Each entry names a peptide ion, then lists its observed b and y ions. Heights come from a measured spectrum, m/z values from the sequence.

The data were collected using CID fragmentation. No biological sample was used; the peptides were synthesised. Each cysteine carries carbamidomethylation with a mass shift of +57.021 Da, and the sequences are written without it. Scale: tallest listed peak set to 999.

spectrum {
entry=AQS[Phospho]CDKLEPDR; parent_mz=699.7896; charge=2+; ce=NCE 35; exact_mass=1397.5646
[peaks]
productMz=200.1030, int=10, ann=b2
productMz=290.1459, int=10, ann=y2
productMz=315.1663, int=20, ann=y5^2
productMz=367.1013, int=30, ann=b3
productMz=379.2138, int=20, ann=y6^2
productMz=387.1987, int=999, ann=y3
productMz=436.7273, int=20, ann=y7^2
productMz=516.2413, int=619, ann=y4
productMz=527.1320, int=60, ann=b4
productMz=555.2203, int=50, ann=b9^2
productMz=600.2418, int=380, ann=y9^2
productMz=612.7338, int=70, ann=b10^2
productMz=629.3253, int=480, ann=y5
productMz=642.1589, int=779, ann=b5
productMz=664.2711, int=90, ann=y10^2
productMz=757.4203, int=310, ann=y6
productMz=770.2539, int=110, ann=b6
productMz=872.4472, int=70, ann=y7
productMz=883.3380, int=140, ann=b7
productMz=1012.3806, int=500, ann=b8
productMz=1032.4779, int=270, ann=y8
productMz=1109.4333, int=20, ann=b9
productMz=1199.4762, int=30, ann=y9
productMz=1224.4602, int=140, ann=b10
}

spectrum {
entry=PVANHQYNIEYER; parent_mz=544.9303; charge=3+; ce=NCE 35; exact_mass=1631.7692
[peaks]
productMz=175.1190, int=50, ann=y1
productMz=197.1284, int=90, ann=b2
productMz=234.1161, int=20, ann=y3^2
productMz=260.1373, int=70, ann=b5^2
productMz=268.1656, int=70, ann=b3
productMz=298.6374, int=30, ann=y4^2
productMz=304.1616, int=50, ann=y2
productMz=324.1666, int=280, ann=b6^2
productMz=355.1794, int=50, ann=y5^2
productMz=382.2085, int=30, ann=b4
productMz=405.6983, int=170, ann=b7^2
productMz=412.2009, int=50, ann=y6^2
productMz=462.7198, int=440, ann=b8^2
productMz=467.2249, int=410, ann=y3
productMz=493.7325, int=70, ann=y7^2
productMz=519.2674, int=589, ann=b5
productMz=557.7618, int=50, ann=y8^2
productMz=583.7831, int=150, ann=b10^2
productMz=596.2675, int=659, ann=y4
productMz=626.2913, int=160, ann=y9^2
productMz=647.3260, int=100, ann=b6
productMz=665.3148, int=50, ann=b11^2
productMz=683.3127, int=160, ann=y10^2
productMz=709.3515, int=370, ann=y5
productMz=718.8313, int=999, ann=y11^2
productMz=729.8361, int=60, ann=b12^2
productMz=768.3655, int=330, ann=y12^2
productMz=810.3893, int=50, ann=b7
productMz=823.3945, int=370, ann=y6
productMz=924.4323, int=80, ann=b8
productMz=986.4578, int=150, ann=y7
productMz=1037.5164, int=20, ann=b9
productMz=1114.5164, int=30, ann=y8
}

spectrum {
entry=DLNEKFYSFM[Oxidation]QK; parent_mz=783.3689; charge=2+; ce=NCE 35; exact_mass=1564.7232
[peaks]
productMz=229.1183, int=20, ann=b2
productMz=275.1714, int=20, ann=y2
productMz=343.1612, int=80, ann=b3
productMz=422.2068, int=100, ann=y3
productMz=455.7189, int=20, ann=b7^2
productMz=472.2038, int=240, ann=b4
productMz=547.7706, int=100, ann=y8^2
productMz=569.2752, int=150, ann=y4
productMz=600.2988, int=60, ann=b5
productMz=612.2919, int=40, ann=y9^2
productMz=646.2868, int=10, ann=b10^2
productMz=656.3073, int=500, ann=y5
productMz=669.3134, int=380, ann=y10^2
productMz=725.8554, int=859, ann=y11^2
productMz=747.3672, int=360, ann=b6
productMz=819.3705, int=649, ann=y6
productMz=910.4305, int=300, ann=b7
productMz=966.4390, int=999, ann=y7
productMz=997.4625, int=80, ann=b8
productMz=1094.5339, int=380, ann=y8
productMz=1144.5310, int=100, ann=b9
productMz=1223.5765, int=120, ann=y9
productMz=1291.5664, int=60, ann=b10
productMz=1337.6195, int=40, ann=y10
productMz=1419.6249, int=80, ann=b11
}

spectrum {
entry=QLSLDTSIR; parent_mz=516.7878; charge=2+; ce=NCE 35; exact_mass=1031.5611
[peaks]
productMz=242.1499, int=154, ann=b2
productMz=288.2030, int=77, ann=y2
productMz=375.2350, int=307, ann=y3
productMz=396.2165, int=230, ann=y7^2
productMz=476.2827, int=538, ann=y4
productMz=591.3097, int=999, ann=y5
productMz=704.3937, int=154, ann=y6
productMz=791.4258, int=461, ann=y7
}

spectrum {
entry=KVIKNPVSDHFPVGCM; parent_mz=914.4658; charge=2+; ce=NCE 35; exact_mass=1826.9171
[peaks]
productMz=310.0890, int=30, ann=y2
productMz=341.2547, int=40, ann=b3
productMz=367.1104, int=80, ann=y3
productMz=466.1789, int=10, ann=y4
productMz=469.3497, int=100, ann=b4
productMz=559.8195, int=10, ann=b10^2
productMz=563.2316, int=789, ann=y5
productMz=583.3926, int=70, ann=b5
productMz=633.3537, int=100, ann=b11^2
productMz=680.4454, int=20, ann=b6
productMz=681.8801, int=90, ann=b12^2
productMz=710.3000, int=340, ann=y6
productMz=731.4142, int=410, ann=b13^2
productMz=744.3421, int=40, ann=y13^2
productMz=759.9250, int=80, ann=b14^2
productMz=779.5138, int=150, ann=b7
productMz=800.8842, int=330, ann=y14^2
productMz=839.9403, int=470, ann=b15^2
productMz=847.3589, int=440, ann=y7
productMz=850.4184, int=500, ann=y15^2
productMz=866.5458, int=100, ann=b8
productMz=962.3859, int=90, ann=y8
productMz=981.5728, int=430, ann=b9
productMz=1049.4180, int=190, ann=y9
productMz=1118.6317, int=270, ann=b10
productMz=1148.4863, int=40, ann=y10
productMz=1245.5391, int=480, ann=y11
productMz=1265.7001, int=999, ann=b11
productMz=1359.5820, int=370, ann=y12
productMz=1362.7528, int=40, ann=b12
productMz=1461.8213, int=20, ann=b13
productMz=1487.6770, int=90, ann=y13
productMz=1518.8428, int=20, ann=b14
productMz=1600.7610, int=30, ann=y14
}

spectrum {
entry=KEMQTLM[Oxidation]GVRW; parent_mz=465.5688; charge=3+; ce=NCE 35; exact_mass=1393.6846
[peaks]
productMz=205.0972, int=50, ann=y1
productMz=259.1256, int=20, ann=b4^2
productMz=309.6494, int=60, ann=b5^2
productMz=332.6654, int=300, ann=y5^2
productMz=361.1983, int=120, ann=y2
productMz=366.1915, int=230, ann=b6^2
productMz=389.1853, int=150, ann=b3
productMz=439.7313, int=280, ann=y7^2
productMz=460.2667, int=40, ann=y3
productMz=503.7606, int=50, ann=y8^2
productMz=517.2881, int=689, ann=y4
productMz=569.2808, int=40, ann=y9^2
productMz=595.8046, int=200, ann=b10^2
productMz=618.2916, int=300, ann=b5
productMz=633.8021, int=30, ann=y10^2
productMz=664.3235, int=999, ann=y5
productMz=731.3756, int=140, ann=b6
productMz=777.4076, int=10, ann=y6
}

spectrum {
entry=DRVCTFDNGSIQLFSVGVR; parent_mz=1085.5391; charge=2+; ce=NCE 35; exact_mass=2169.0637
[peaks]
productMz=331.2088, int=30, ann=y3
productMz=517.3093, int=50, ann=y5
productMz=533.2245, int=30, ann=b9^2
productMz=581.8326, int=10, ann=y11^2
productMz=632.2820, int=20, ann=b5
productMz=633.2826, int=10, ann=b11^2
productMz=664.3777, int=40, ann=y6
productMz=696.3675, int=30, ann=y13^2
productMz=753.8539, int=30, ann=b13^2
productMz=769.9017, int=30, ann=y14^2
productMz=777.4617, int=40, ann=y7
productMz=779.3505, int=150, ann=b6
productMz=820.4255, int=20, ann=y15^2
productMz=827.3881, int=20, ann=b14^2
productMz=894.3774, int=809, ann=b7
productMz=900.4409, int=60, ann=y16^2
productMz=905.5203, int=60, ann=y8
productMz=920.4384, int=20, ann=b16^2
productMz=949.9751, int=110, ann=y17^2
productMz=998.4833, int=60, ann=b18^2
productMz=1008.4203, int=50, ann=b8
productMz=1018.6044, int=180, ann=y9
productMz=1028.0256, int=929, ann=y18^2
productMz=1065.4418, int=100, ann=b9
productMz=1105.6365, int=20, ann=y10
productMz=1152.4739, int=20, ann=b10
productMz=1162.6578, int=50, ann=y11
productMz=1265.5579, int=30, ann=b11
productMz=1276.7008, int=999, ann=y12
productMz=1391.7278, int=40, ann=y13
productMz=1393.6165, int=40, ann=b12
productMz=1506.7006, int=20, ann=b13
productMz=1538.7961, int=30, ann=y14
productMz=1639.8439, int=60, ann=y15
productMz=1653.7689, int=30, ann=b14
productMz=1740.8010, int=30, ann=b15
productMz=1799.8745, int=20, ann=y16
productMz=1839.8694, int=30, ann=b16
productMz=1898.9429, int=50, ann=y17
productMz=1995.9592, int=90, ann=b18
}

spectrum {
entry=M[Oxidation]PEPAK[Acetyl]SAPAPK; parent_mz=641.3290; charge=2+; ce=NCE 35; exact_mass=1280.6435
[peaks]
productMz=244.1656, int=150, ann=y2
productMz=245.0954, int=130, ann=b2
productMz=315.2027, int=40, ann=y3
productMz=356.6703, int=30, ann=b6^2
productMz=370.7187, int=20, ann=y7^2
productMz=374.1380, int=250, ann=b3
productMz=400.1864, int=30, ann=b7^2
productMz=406.2372, int=90, ann=y8^2
productMz=412.2554, int=190, ann=y4
productMz=435.7049, int=30, ann=b8^2
productMz=454.7636, int=190, ann=y9^2
productMz=471.1908, int=50, ann=b4
productMz=483.2926, int=120, ann=y5
productMz=484.2313, int=30, ann=b9^2
productMz=519.2849, int=100, ann=y10^2
productMz=519.7499, int=10, ann=b10^2
productMz=542.2279, int=100, ann=b5
productMz=567.8113, int=150, ann=y11^2
productMz=570.3246, int=420, ann=y6
productMz=712.3334, int=80, ann=b6
productMz=740.4301, int=110, ann=y7
productMz=799.3655, int=40, ann=b7
productMz=811.4672, int=50, ann=y8
productMz=870.4026, int=100, ann=b8
productMz=908.5200, int=999, ann=y9
productMz=967.4553, int=20, ann=b9
productMz=1037.5626, int=120, ann=y10
productMz=1038.4924, int=170, ann=b10
productMz=1134.6154, int=20, ann=y11
productMz=1135.5452, int=20, ann=b11
}

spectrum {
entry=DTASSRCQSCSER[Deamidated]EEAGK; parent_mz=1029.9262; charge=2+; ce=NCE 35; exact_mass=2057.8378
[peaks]
productMz=404.2140, int=150, ann=y4
productMz=497.2064, int=10, ann=b9^2
productMz=533.2566, int=999, ann=y5
productMz=618.2842, int=40, ann=b6
productMz=641.2724, int=10, ann=y11^2
productMz=690.3417, int=110, ann=y6
productMz=763.8016, int=20, ann=b13^2
productMz=778.3148, int=60, ann=b7
productMz=799.3383, int=20, ann=y13^2
productMz=819.3843, int=120, ann=y7
productMz=828.3229, int=20, ann=b14^2
productMz=842.8543, int=30, ann=y14^2
productMz=886.3704, int=60, ann=y15^2
productMz=892.8442, int=10, ann=b15^2
productMz=906.4163, int=400, ann=y8
productMz=921.8889, int=100, ann=y16^2
productMz=928.3627, int=70, ann=b16^2
productMz=956.8734, int=30, ann=b17^2
productMz=972.4127, int=999, ann=y17^2
productMz=993.4055, int=170, ann=b9
productMz=1066.4470, int=20, ann=y9
productMz=1153.4790, int=230, ann=y10
productMz=1240.4681, int=30, ann=b11
productMz=1369.5107, int=380, ann=b12
productMz=1526.5958, int=40, ann=b13
productMz=1597.6693, int=10, ann=y13
productMz=1655.6384, int=100, ann=b14
productMz=1784.6810, int=70, ann=b15
productMz=1855.7181, int=50, ann=b16
}